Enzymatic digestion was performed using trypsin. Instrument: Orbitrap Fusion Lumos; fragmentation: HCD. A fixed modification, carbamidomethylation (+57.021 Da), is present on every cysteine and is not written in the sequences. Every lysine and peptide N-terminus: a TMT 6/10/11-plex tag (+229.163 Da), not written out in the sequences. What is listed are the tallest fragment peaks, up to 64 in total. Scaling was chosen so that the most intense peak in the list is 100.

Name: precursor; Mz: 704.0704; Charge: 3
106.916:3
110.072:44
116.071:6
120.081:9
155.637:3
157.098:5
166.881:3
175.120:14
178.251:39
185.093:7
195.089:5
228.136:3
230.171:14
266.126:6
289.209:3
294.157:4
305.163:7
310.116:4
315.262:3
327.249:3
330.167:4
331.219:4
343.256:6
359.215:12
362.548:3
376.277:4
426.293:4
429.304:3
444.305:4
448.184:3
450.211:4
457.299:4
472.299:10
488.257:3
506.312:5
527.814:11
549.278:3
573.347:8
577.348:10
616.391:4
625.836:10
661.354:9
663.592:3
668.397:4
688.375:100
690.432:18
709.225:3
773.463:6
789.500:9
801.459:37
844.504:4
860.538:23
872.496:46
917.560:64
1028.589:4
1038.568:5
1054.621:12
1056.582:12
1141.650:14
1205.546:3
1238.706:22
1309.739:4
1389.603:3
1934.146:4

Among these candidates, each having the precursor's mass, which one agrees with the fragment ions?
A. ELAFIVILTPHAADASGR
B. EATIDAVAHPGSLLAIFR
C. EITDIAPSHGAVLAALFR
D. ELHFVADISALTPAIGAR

Answer: C

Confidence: confident, 99%
Matched peaks: [(110.07, "H immonium"), (120.08, "F immonium"), (157.10, "PS-CO internal"), (175.12, "y1"), (185.09, "PS internal"), (195.09, "HG internal"), (228.14, "GAV internal"), (230.17, "cleaved tag"), (266.13, "HGA internal"), (305.16, "y2-NH3"), (330.17, "ITD internal"), (331.22, "a1"), (359.22, "b1"), (444.31, "a2"), (450.21, "PSHGA internal"), (472.30, "b2"), (506.31, "y4"), (527.81, "y10++"), (549.28, "PSHGAV internal"), (573.35, "b3"), (577.35, "y5"), (625.84, "b10++"), (661.35, "b11++"), (688.38, "b4"), (690.43, "y6"), (773.46, "a5"), (789.50, "y7"), (801.46, "b5"), (844.50, "a6"), (860.54, "y8"), (872.50, "b6"), (917.56, "y9"), (1028.59, "a8"), (1038.57, "b8-H2O"), (1054.62, "y10"), (1056.58, "b8"), (1141.65, "y11"), (1238.71, "y12"), (1309.74, "y13")]